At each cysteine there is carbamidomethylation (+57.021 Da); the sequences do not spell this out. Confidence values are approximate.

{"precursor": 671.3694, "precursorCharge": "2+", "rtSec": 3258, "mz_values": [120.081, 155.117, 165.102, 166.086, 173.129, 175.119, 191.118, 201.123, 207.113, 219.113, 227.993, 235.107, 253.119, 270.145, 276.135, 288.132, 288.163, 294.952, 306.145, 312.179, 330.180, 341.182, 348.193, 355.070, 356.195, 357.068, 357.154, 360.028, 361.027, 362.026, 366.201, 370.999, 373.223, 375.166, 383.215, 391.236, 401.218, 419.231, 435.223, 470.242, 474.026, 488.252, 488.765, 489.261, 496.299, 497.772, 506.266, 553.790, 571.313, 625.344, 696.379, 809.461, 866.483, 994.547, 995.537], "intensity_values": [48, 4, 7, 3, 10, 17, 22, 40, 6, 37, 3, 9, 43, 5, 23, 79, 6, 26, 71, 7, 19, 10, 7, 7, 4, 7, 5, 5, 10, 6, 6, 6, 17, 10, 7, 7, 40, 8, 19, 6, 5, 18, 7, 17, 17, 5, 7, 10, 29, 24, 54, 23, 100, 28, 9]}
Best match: LSFQGLAELAHR - secure
Precursor mass error: +3.1 ppm
Bond coverage: 10 of 11
Neutral mass: 1340.724 Da
Fragment ions:
120.08 imm F
173.13 a2
175.12 y1
201.12 b2
207.11 SF-CO internal
235.11 SF internal
276.14 FQ internal
312.18 y2
330.18 b3-H2O
348.19 b3
383.22 y3
488.77 y9-H2O(2+)
489.26 y9-NH3(2+)
496.30 y4
497.77 y9(2+)
571.31 y10(2+)
625.34 y5
696.38 y6
809.46 y7
866.48 y8
994.55 y9

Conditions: The sample is from Homo sapiens. Precursors were fragmented using HCD.